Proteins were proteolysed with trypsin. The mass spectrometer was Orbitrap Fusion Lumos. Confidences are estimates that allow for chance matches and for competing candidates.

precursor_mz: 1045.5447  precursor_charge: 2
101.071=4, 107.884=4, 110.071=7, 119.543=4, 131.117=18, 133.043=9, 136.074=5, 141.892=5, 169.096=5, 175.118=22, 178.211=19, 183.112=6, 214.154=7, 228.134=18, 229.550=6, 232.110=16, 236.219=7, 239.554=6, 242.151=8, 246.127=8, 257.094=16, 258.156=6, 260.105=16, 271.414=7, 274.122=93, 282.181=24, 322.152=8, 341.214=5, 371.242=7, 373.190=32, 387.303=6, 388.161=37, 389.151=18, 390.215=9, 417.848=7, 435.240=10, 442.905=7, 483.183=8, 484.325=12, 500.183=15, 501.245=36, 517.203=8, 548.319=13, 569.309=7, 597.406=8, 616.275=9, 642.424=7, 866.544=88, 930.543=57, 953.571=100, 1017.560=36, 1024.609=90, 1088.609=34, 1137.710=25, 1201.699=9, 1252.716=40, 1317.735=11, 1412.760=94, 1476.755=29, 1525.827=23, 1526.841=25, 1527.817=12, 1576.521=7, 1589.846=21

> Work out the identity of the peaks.
y1 +R 175.12; y2 +M(ox) 322.15; y3 +I 435.24; y4 +L 548.32; y8 930.54; y9 +S 1017.56; y10 +A 1088.61; y11 +L 1201.70; y13 +C(cam)D 1476.76; y14 +L 1589.85; b2 +IC(cam) 274.12; b3 +V 373.19; b4 +Q 501.25; y2-CH4SO 258.16; y3-CH4SO 371.24; y4-CH4SO 484.33; y5-CH4SO 597.41; y8-CH4SO 866.54; y9-CH4SO 953.57; y10-CH4SO 1024.61; y12-CH4SO 1252.72; y13-CH4SO 1412.76; a2 246.13; int(C(cam)VQ) 388.16; int(LC(cam)D) 389.15; imm Q 101.07; imm C(cam) 133.04

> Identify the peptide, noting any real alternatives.
IC(cam)VQLC(cam)DLASPTALLIM(ox)R
Est. probability: 0.99
Also possible: none